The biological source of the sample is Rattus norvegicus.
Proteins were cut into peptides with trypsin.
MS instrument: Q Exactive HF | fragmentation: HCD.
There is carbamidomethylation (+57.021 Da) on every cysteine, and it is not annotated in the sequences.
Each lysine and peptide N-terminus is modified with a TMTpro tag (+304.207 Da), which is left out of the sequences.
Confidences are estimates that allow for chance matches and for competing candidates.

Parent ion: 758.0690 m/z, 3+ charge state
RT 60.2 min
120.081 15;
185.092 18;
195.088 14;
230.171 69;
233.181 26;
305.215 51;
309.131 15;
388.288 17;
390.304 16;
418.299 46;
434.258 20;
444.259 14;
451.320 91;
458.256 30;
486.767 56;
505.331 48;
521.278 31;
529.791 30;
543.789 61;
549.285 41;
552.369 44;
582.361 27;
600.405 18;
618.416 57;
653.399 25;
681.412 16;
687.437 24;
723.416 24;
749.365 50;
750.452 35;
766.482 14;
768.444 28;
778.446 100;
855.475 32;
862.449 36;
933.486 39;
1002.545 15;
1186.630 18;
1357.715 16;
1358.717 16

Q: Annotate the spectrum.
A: y1 +K at 451.320, y2 +T at 552.369, y3 +E at 681.412, y4 +S at 768.444, y5 +S at 855.475, y6 +F at 1002.545, y8 +PS at 1186.630, b1 +I at 418.299, b2 +S at 505.331, b3 +L at 618.416, b4 +C at 778.446, b5²⁺ +H at 458.256, b6²⁺ +G at 486.767, b7²⁺ +N at 543.789, b3-H2O at 600.405, a1 at 390.304, a4 at 750.452, internal-PS at 185.092, internal-HG at 195.088, internal-HGN at 309.131, imm F at 120.081, whole tag at 305.215

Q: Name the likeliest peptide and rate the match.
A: {"ISLCHGNPSFSSETK": "near certain"}